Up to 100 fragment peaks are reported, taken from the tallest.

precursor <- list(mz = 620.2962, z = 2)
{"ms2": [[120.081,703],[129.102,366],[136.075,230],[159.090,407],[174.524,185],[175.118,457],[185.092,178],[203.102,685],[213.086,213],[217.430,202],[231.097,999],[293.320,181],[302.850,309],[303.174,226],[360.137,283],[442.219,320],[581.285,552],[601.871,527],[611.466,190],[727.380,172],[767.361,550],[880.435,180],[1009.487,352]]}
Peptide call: TEELWFMQR - 0.99
Calculated mass: 1238.5754 Da | Explained intensity: 66% | Bonds covered: 6 of 8 | Precursor neutral mass: 1238.578 Da | Cleavage: one end was not made by the enzyme | Stretches of unproven order: T1-E2, F6-M7
Fragment matches: immonium F 120.081, immonium W 159.090, y1 175.118, a2 203.102, b2-H2O 213.086, b2 231.097, y2 303.174, b3 360.137, y4 581.285, y5 767.361, y6 880.435, y7 1009.487

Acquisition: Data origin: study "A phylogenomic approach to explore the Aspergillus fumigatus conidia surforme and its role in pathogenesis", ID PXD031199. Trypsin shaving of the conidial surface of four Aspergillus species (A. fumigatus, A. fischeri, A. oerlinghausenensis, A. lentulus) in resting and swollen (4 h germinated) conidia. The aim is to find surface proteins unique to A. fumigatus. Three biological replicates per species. Cleaved with trypsin. These spectra were measured on Q Exactive HF.